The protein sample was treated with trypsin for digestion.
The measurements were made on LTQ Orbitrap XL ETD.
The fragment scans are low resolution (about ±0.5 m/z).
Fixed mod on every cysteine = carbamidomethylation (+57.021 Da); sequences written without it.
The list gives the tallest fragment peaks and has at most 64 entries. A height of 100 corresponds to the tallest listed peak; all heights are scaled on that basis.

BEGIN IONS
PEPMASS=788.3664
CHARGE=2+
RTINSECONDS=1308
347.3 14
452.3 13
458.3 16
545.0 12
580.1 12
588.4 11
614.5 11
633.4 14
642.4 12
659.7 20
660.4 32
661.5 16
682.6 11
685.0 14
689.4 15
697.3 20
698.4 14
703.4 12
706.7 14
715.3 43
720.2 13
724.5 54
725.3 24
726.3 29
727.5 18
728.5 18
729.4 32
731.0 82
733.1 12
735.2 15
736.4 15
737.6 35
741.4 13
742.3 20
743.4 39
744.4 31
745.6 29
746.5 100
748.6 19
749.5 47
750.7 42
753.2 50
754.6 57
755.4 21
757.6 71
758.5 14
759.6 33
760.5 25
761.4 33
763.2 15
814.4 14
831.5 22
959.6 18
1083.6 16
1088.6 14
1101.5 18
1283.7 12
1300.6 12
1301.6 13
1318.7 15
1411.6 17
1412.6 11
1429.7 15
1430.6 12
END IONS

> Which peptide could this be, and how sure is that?
EQTEEQAREQAEK 0.98

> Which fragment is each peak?
mz,ion
347.3,y3
458.3,y4-NH3
545.0,y9 2+
728.5,b6-NH3
814.4,y7-NH3
831.5,y7
959.6,y8
1083.6,b9-H2O
1088.6,y9
1101.5,b9
1283.7,b11-NH3
1300.6,b11
1301.6,y11-NH3
1318.7,y11
1411.6,b12-H2O
1412.6,b12-H2O M+1
1429.7,b12
1430.6,b12 M+1